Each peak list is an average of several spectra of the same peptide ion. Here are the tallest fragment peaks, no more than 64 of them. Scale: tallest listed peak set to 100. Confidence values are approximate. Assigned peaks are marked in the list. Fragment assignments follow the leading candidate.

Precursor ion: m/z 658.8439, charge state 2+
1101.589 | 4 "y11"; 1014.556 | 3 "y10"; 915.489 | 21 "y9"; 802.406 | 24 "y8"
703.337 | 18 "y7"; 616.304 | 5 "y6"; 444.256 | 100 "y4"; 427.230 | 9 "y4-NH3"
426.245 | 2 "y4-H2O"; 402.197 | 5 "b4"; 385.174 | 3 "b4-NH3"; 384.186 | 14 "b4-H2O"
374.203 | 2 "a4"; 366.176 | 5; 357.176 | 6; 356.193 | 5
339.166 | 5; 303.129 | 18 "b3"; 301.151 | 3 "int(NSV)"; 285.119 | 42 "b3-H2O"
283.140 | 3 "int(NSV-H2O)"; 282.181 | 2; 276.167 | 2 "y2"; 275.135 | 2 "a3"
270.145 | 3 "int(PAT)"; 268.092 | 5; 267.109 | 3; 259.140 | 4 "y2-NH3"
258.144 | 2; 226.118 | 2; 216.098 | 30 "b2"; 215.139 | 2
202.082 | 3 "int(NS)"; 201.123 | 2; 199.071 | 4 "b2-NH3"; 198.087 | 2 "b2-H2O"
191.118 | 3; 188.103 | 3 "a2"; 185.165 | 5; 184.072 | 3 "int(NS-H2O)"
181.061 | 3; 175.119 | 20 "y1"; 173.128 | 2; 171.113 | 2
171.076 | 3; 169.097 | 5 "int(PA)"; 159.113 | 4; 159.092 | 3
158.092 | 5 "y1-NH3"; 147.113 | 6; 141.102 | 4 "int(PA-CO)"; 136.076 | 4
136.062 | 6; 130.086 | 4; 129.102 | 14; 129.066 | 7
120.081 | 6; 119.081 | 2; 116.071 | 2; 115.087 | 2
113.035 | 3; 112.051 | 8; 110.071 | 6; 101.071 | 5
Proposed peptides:
  TNSVIVSGDPATR | firm
Monoisotopic mass: 1315.6732 Da
Intensity explained: 73%
Bond coverage: 9 of 12

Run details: The sample was taken from Escherichia coli. Precursors were fragmented using HCD.